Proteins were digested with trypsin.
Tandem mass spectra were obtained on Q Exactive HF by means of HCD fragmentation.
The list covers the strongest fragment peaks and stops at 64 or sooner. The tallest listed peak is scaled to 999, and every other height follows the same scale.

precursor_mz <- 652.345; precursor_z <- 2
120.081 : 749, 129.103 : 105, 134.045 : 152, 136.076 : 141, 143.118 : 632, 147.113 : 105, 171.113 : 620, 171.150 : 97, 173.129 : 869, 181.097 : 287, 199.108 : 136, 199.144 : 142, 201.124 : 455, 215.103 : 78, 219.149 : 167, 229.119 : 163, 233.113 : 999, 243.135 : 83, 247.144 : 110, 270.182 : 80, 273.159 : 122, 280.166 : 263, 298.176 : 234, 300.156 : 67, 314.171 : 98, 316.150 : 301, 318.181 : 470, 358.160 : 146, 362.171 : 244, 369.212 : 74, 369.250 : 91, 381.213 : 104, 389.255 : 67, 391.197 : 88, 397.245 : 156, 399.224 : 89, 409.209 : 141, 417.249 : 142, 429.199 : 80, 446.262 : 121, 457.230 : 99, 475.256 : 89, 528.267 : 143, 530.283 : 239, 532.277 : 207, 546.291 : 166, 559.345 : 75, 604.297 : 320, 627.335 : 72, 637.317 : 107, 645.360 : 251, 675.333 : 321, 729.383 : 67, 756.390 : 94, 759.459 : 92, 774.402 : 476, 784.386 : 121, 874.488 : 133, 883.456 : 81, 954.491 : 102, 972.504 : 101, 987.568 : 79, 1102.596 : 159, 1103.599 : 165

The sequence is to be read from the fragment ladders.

The neutral mass calculated from the precursor m/z 652.345 and charge 2+ is 1302.675 Da.

Series: y; read from: C-terminus; start: water plus a proton (19.018):
y1 134.045: +115.027 = D
y2 233.113: +99.068 = V
y? 530.283: +297.170 = a gap (residues unknown)
From the last y ion to the intact peptide (MH+): 773.40 = a gap (residues unknown)

b series read N-terminus first; origin at a proton (1.007):
b2 171.113: +170.106 = possibly A + V, or G + L/I
b3 318.181: +147.068 = F
b4 417.249: +99.068 = V
b5 532.277: +115.028 = D
b6 645.360: +113.083 = L/I
b7 774.402: +129.042 = E
b9 972.504: +198.102 = possibly P + T
From the end of the b ladder to the whole peptide (MH+, less water): 313.17 = a gap (residues unknown)

b 972.504 plus y 233.113 differs from the neutral mass plus two protons by 99.07 = V

From these steps alone: (170.106 Da)FVDLE(198.102 Da)VVD. L stands for leucine or isoleucine, which have the same mass.

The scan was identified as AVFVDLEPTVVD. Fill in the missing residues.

Gap 170.106 -> AV (170.106)
Gap 198.102 -> PT (198.100)
Peptide mass: 1302.671 Da (calculated).

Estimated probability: 99%
Peaks accounted for: 233.113 y2, 173.129 int TV-CO, 120.081 imm. F, 143.118 a2, 171.113 b2, 774.402 b7, 318.181 b3, 201.124 int TV, 181.097 int PT-H2O, 280.166 int PTV-H2O, 645.360 b6, 362.171 int FVD, 530.283 y5, 298.176 int PTV, 532.277 b5, 219.149 int VF-CO, 229.119 int DL, 397.245 int PTVV, 134.045 y1, 358.160 int DLE, 199.144 int VV, 417.249 b4, 199.108 int PT, 247.144 int VF, 954.491 b9-H2O, 972.504 b9, 457.230 int VDLE, 314.171 y3-H2O, 171.150 int VV-CO, 756.390 b7-H2O, 475.256 int FVDL, 243.135 int LE, 215.103 y2-H2O, 389.255 a4